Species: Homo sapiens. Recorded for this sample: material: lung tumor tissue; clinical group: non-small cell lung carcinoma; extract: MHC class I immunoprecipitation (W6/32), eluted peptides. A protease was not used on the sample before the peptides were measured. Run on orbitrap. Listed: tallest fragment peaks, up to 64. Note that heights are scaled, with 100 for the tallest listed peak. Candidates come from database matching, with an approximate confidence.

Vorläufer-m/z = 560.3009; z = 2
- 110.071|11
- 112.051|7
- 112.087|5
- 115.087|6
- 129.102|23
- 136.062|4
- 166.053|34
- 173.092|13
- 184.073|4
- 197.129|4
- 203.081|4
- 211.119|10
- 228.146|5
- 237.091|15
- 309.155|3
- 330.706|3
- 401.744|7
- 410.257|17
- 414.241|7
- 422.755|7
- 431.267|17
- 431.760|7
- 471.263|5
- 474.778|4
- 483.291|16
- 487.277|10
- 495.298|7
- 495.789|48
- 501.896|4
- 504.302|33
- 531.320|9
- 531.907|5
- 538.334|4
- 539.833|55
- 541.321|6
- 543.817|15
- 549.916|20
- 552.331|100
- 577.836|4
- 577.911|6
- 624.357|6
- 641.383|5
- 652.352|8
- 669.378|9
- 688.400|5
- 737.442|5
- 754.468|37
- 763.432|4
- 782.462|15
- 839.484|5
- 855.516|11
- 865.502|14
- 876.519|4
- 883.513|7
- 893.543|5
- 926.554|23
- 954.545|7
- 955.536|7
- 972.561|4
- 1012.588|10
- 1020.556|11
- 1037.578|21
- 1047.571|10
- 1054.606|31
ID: KRQQQLTAM[Oxidation], 90%
PTMs: oxidation on M9 | Elemental formula: C45H82N16O15S | Monoisotopic mass: 1118.5866 Da | Mass error: +0.6 ppm | Cleavages seen: 5 of 8 | Neutral mass: 1118.587 Da | Residues the ladder does not order: K1-Q4
Matched peaks:
- 110.071|11 ?
- 112.051|7 ?
- 112.087|5 imm R-NH3
- 115.087|6 ?
- 129.102|23 ?
- 136.062|4 ?
- 166.053|34 y1+
- 173.092|13 y2-CH4SO+
- 184.073|4 ?
- 197.129|4 ?
- 203.081|4 ?
- 211.119|10 ?
- 228.146|5 ?
- 237.091|15 y2+
- 309.155|3 ?
- 330.706|3 ?
- 401.744|7 ?
- 410.257|17 ?
- 414.241|7 ?
- 422.755|7 ?
- 431.267|17 ?
- 431.760|7 ?
- 471.263|5 ?
- 474.778|4 ?
- 483.291|16 ?
- 487.277|10 ?
- 495.298|7 ?
- 495.789|48 ?
- 501.896|4 ?
- 504.302|33 ?
- 531.320|9 ?
- 531.907|5 ?
- 538.334|4 ?
- 539.833|55 ?
- 541.321|6 b4+
- 543.817|15 ?
- 549.916|20 ?
- 552.331|100 ?
- 577.836|4 ?
- 577.911|6 ?
- 624.357|6 ?
- 641.383|5 a5+
- 652.352|8 b5-NH3+
- 669.378|9 b5+
- 688.400|5 ?
- 737.442|5 ?
- 754.468|37 a6+
- 763.432|4 ?
- 782.462|15 b6+
- 839.484|5 ?
- 855.516|11 a7+
- 865.502|14 b7-H2O+
- 876.519|4 ?
- 883.513|7 b7+
- 893.543|5 ?
- 926.554|23 a8+
- 954.545|7 b8+
- 955.536|7 ?
- 972.561|4 ?
- 1012.588|10 ?
- 1020.556|11 ?
- 1037.578|21 ?
- 1047.571|10 ?
- 1054.606|31 ?